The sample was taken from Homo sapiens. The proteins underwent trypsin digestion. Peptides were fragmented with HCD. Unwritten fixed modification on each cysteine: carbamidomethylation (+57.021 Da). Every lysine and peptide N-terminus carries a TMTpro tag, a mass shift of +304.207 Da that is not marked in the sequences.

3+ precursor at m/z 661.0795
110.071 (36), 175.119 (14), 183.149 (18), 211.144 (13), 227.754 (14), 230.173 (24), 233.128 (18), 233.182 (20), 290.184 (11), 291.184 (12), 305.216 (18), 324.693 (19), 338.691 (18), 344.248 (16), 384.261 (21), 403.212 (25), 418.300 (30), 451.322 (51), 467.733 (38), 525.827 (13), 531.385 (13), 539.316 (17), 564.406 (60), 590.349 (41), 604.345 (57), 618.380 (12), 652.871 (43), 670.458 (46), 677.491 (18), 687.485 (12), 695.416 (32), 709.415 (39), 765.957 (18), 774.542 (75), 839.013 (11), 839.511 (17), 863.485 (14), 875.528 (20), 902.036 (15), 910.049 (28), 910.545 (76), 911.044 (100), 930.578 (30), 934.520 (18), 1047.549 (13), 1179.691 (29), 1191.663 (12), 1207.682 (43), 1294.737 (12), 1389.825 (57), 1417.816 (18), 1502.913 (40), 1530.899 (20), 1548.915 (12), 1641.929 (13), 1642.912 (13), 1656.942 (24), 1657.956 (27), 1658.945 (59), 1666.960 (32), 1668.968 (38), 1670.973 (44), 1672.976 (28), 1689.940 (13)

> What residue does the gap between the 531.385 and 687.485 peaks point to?
Gap of 156.100 observed, consistent with residue mass 156.101 for arginine (R).

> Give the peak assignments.
y1 +K	451.322
y2 +L	564.406
y3 +I	677.491
y4 +P	774.542
y8	1294.737
b1 +L	418.300
b2 +I	531.385
b3 +R	687.485
b3^2+	344.248
b7	1207.682
b7^2+	604.345
b8^2+ +P	652.871
b9 +I	1417.816
b9^2+	709.415
b10 +L	1530.899
b10^2+	765.957
y7-18	1179.691
y7-18^2+	590.349
b3-17	670.458
b4-17^2+	384.261
b5-17	930.578
a9	1389.825
a10	1502.913
cleaved tag	305.216

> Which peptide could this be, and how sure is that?
- LIRPYMEPILK | 99%

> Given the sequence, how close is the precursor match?
The mass error is +3.8 ppm, as the calculated m/z is 661.0770.

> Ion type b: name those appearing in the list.
b1, b2, b3, b7, b8, b9 and b10.